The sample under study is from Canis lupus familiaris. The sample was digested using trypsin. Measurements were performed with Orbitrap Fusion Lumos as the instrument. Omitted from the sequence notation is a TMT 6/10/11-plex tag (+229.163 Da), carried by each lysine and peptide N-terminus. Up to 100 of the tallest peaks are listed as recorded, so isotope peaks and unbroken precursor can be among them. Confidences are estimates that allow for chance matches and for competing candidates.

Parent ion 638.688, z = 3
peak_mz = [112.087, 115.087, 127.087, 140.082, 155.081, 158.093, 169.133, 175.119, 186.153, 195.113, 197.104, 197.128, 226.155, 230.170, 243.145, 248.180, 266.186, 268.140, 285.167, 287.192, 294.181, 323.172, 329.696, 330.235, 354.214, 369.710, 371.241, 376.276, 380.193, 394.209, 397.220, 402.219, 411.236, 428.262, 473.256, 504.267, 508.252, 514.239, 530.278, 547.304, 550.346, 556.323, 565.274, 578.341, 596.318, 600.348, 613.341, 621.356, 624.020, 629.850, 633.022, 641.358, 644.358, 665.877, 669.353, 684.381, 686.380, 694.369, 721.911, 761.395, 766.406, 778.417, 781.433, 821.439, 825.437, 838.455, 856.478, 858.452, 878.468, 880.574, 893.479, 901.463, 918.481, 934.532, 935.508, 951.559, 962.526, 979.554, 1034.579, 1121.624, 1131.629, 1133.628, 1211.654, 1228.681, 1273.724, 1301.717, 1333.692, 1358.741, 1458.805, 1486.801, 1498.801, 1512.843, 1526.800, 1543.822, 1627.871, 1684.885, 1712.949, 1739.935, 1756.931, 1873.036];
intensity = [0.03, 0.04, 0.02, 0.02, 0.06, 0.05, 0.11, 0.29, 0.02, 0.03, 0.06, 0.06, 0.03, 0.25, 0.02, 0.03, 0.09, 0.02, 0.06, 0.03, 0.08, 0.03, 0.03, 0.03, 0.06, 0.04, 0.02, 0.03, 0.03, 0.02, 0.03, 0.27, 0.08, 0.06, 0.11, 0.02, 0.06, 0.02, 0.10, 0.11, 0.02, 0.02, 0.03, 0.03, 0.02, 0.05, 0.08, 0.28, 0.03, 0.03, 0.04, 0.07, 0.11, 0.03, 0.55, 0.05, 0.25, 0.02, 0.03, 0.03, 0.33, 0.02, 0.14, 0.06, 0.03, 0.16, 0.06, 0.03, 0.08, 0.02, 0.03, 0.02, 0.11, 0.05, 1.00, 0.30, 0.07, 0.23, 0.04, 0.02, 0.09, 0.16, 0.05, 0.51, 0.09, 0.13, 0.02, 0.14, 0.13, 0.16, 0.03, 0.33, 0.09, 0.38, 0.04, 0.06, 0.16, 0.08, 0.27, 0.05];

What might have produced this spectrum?
GDAGRPPVPGPAGQGPVR
Reliability: firm

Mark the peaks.
  112.087 imm. R-NH3
  127.087 int PG-CO
  155.081 int PG
  158.093 y1-NH3
  169.133 int PV-CO
  175.119 y1
  195.113 int PP
  197.128 int PV
  230.170 cleaved tag
  285.167 int AGR
  287.192 b1
  294.181 int PPV
  323.172 int PGPA
  354.214 y3-NH3
  371.241 y3
  380.193 int PGPAG
  402.219 b2
  411.236 y4-NH3
  428.262 y4
  473.256 b3
  508.252 int PGPAGQ
  530.278 b4
  556.323 y5
  596.318 y6-NH3
  613.341 y6
  669.353 b5-NH3
  684.381 y7
  686.380 b5
  766.406 b6-NH3
  781.433 y8
  838.455 y9
  918.481 y10-NH3
  935.508 y10
  951.559 a8
  962.526 b8-NH3
  979.554 b8
  1034.579 y11
  1131.629 y12
  1133.628 b10
  1211.654 y13-NH3
  1228.681 y13
  1273.724 a12
  1301.717 b12
  1358.741 b13
  1458.805 a14
  1486.801 b14
  1512.843 y16
  1526.800 b15-NH3
  1543.822 b15
  1627.871 y17
  1739.935 b17